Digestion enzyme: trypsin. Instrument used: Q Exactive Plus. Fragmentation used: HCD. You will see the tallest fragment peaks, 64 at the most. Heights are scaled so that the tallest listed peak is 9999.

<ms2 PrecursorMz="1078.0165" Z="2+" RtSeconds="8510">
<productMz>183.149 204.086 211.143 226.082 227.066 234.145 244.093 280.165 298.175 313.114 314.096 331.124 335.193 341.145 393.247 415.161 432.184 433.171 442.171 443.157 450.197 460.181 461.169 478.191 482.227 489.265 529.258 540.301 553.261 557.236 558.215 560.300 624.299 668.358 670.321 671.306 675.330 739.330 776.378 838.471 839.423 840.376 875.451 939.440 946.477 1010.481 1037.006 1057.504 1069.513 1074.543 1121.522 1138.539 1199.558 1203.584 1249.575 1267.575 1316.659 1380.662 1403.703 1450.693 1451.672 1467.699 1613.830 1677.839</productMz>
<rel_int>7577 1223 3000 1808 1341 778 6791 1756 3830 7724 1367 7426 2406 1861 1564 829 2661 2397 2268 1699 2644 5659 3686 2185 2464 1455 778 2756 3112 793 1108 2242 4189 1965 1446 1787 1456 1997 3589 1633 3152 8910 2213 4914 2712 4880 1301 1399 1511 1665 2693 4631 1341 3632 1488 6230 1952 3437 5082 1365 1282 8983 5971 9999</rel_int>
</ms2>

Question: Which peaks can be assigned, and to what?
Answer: 234.145: y(2)+ +SK, 335.193: y(3)+ +T, 482.227: y(4)+ +M[Oxidation], 553.261: y(5)+ +A, 624.299: y(6)+ +A, 739.330: y(7)+ +D, 840.376: y(8)+ +T, 939.440: y(9)+ +V, 1010.481: y(10)+ +A, 1138.539: y(11)+ +Q, 1267.575: y(12)+ +E, 1380.662: y(13)+ +L, 1467.699: y(14)+ +S, 1677.839: y(16)+ +PI, 839.423: y(16)++, 244.093: b(2)+ +QD, 331.124: b(3)+ +S, 478.191: b(4)+ +F, 489.265: y(5)-CH4SO+, 560.300: y(6)-CH4SO+, 675.330: y(7)-CH4SO+, 776.378: y(8)-CH4SO+, 875.451: y(9)-CH4SO+, 946.477: y(10)-CH4SO+, 1074.543: y(11)-CH4SO+, 1121.522: y(11)-NH3+, 1203.584: y(12)-CH4SO+, 1249.575: y(12)-H2O+, 1316.659: y(13)-CH4SO+, 1403.703: y(14)-CH4SO+, 1450.693: y(14)-NH3+, 1613.830: y(16)-CH4SO+, 226.082: b(2)-H2O+, 227.066: b(2)-NH3+, 313.114: b(3)-H2O+, 314.096: b(3)-NH3+, 460.181: b(4)-H2O+, 461.169: b(4)-NH3+, 557.236: b(5)-H2O+, 558.215: b(5)-NH3+, 670.321: b(6)-H2O+, 671.306: b(6)-NH3+, 1199.558: b(11)-NH3+, 450.197: a(4)+, 1069.513: precursor-NH3++, 183.149: PI-CO internal, 211.143: PI internal, 280.165: PIS-H2O internal, 298.175: PIS internal, 540.301: PISLE internal, 668.358: PISLEQ internal

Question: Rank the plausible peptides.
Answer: QDSFPISLEQAVTDAAM[Oxidation]TSK, confident, 99%

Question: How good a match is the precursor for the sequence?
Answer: Theoretical m/z 1078.0148; mass error +1.6 ppm.

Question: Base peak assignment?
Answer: The annotation at m/z 1677.839 is y(16)+, which stands for the last 16 residues (PISLEQAVTDAAMTSK), charge 1+.